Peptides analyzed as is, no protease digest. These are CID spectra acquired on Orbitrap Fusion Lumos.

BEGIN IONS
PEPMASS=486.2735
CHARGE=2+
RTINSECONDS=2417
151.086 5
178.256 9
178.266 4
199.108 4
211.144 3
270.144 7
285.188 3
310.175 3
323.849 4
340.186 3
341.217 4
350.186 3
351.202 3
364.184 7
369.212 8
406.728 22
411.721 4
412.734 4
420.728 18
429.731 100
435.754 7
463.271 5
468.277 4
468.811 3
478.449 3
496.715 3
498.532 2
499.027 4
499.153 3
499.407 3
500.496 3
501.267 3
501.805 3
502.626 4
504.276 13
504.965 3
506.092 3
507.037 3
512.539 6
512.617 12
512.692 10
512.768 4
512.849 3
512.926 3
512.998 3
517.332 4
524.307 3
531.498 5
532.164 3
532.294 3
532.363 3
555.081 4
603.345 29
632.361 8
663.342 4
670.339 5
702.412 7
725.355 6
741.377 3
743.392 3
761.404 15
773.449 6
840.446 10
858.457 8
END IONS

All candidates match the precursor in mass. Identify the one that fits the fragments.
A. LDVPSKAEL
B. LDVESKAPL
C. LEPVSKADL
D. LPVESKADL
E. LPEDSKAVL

Candidate E: LPEDSKAVL.

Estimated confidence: confident, 99%
Ion assignments: 429.73 y8++ | 420.73 b8++ | 761.40 y7 | 840.45 b8 | 858.46 y8 | 632.36 y6 | 670.34 b6 | 517.33 y5 | 411.72 b8-H2O++ | 211.14 b2 | 743.39 y7-H2O | 741.38 b7 | 340.19 b3